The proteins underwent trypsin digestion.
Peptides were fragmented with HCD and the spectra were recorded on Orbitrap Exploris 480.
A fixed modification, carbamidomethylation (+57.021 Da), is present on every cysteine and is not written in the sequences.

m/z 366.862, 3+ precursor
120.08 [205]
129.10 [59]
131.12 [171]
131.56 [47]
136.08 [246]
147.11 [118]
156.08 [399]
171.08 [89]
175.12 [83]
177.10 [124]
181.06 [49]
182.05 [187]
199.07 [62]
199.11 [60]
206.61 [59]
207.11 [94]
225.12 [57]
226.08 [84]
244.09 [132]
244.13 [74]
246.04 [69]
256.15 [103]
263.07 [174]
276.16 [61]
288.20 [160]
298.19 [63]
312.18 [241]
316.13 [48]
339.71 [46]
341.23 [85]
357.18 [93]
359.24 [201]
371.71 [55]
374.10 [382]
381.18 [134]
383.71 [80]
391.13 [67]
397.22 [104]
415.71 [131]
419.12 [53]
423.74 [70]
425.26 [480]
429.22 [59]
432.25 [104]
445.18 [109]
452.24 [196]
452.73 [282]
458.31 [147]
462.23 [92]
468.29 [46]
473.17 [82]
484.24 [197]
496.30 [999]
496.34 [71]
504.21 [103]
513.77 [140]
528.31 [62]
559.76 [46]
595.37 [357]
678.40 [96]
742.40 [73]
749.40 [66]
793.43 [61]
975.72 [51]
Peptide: IQDM(ox)VAIRH (99%)
Calculated mass: 1097.5652 Da; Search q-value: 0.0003; Cleavage: one end was not made by the enzyme; Order taken from the database: I1-Q2
Assignments:
156.08 → y1
225.12 → b2-17
298.19 → y5^2
312.18 → y2
339.71 → y6-64^2
341.23 → int(AIR)
357.18 → b3
371.71 → y6^2
391.13 → int(QDM(ox))
397.22 → y7-64^2
425.26 → y3
429.22 → y7^2
484.24 → y8-18^2
496.30 → y4
504.21 → b4
595.37 → y5
678.40 → y6-64
742.40 → y6
793.43 → y7-64